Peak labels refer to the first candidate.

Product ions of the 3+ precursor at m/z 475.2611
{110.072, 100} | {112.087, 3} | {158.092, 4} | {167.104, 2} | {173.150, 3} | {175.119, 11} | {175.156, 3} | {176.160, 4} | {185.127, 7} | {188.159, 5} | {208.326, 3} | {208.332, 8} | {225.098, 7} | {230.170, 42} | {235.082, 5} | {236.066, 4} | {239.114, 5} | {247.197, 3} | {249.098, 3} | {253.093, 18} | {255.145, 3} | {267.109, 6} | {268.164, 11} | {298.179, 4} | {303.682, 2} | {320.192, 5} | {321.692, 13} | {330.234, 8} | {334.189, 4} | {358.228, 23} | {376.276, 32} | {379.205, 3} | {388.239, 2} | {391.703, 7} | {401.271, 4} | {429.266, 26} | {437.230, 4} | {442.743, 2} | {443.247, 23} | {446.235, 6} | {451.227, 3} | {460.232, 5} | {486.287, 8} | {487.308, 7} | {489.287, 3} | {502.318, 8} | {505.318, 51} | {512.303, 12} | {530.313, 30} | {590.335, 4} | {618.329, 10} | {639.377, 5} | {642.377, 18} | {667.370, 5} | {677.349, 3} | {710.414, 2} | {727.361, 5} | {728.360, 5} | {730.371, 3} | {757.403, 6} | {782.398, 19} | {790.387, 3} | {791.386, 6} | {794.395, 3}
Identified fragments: y_1 376.28, y_2 505.32, y_3 642.38, y_3^2 321.69, y_4 757.40, y_4^2 379.21, b_1 358.23, b_2 429.27, b_3 530.31, b_4 667.37, b_4^2 334.19, b_5 782.40, b_5^2 391.70, b_6^2 460.23, y_2-H2O 487.31, b_3-H2O 512.30, b_6-H2O^2 451.23, a_1 330.23, a_2 401.27, a_3 502.32, a_4 639.38, internal HD-CO 225.10, internal TH 239.11, internal HE-H2O 249.10, internal HD 253.09, internal HE 267.11, imm(H) 110.07, whole tag 230.17
First choice: (+229.16)-QATHDHEK(+229.16), 0.99
Modifications: a TMT 6/10/11-plex tag on the N-terminus and a TMT 6/10/11-plex tag on K8
Calculated monoisotopic mass: 1422.7621 Da
Precursor error: -0.5 ppm
Matched intensity: 72%
Backbone bonds with an ion: 7 of 7
Protein: High mobility group protein 20A (HMG20A, Q9NP66)
Protein positions: 199-206
Protein's organism: Homo sapiens
Measured neutral mass: 1422.761 Da

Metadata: The sample analysed here came from Homo sapiens. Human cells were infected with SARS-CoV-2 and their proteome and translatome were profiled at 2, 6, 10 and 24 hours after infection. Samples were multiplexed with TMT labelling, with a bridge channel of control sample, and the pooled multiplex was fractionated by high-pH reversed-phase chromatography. Recorded for this sample: run type: fraction series; material: cells; fraction: 2. Digestion protease: trypsin. Mass spectrometer: Q Exactive HF. Fragmentation method: HCD.